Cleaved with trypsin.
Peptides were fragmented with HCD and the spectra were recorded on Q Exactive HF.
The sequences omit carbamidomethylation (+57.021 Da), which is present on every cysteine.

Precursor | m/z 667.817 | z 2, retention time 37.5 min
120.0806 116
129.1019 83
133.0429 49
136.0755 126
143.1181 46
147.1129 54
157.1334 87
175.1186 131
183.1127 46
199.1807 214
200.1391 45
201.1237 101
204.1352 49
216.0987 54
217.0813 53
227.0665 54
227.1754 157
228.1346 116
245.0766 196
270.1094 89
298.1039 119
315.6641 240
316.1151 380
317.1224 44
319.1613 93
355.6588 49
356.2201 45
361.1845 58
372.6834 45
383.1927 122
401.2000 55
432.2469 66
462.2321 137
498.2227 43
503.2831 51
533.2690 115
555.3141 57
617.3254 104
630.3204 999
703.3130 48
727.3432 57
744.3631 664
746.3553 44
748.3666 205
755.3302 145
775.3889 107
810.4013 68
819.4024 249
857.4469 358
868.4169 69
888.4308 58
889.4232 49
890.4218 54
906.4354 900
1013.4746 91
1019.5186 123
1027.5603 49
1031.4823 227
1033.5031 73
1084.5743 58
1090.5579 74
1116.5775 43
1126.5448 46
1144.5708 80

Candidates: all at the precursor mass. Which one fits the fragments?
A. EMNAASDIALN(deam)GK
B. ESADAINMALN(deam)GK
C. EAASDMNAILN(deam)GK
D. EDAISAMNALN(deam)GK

D

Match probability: 0.98
Peak annotations:
129.1019,y1-H2O
147.1129,y1
204.1352,y2
217.0813,a2
227.0665,b2-H2O
245.0766,b2
298.1039,b3-H2O
316.1151,b3
319.1613,y3
432.2469,y4
498.2227,b5-H2O
503.2831,y5
617.3254,y6
748.3666,y7
819.4024,y8
888.4308,y9-H2O
906.4354,y9
1019.5186,y10
1090.5579,y11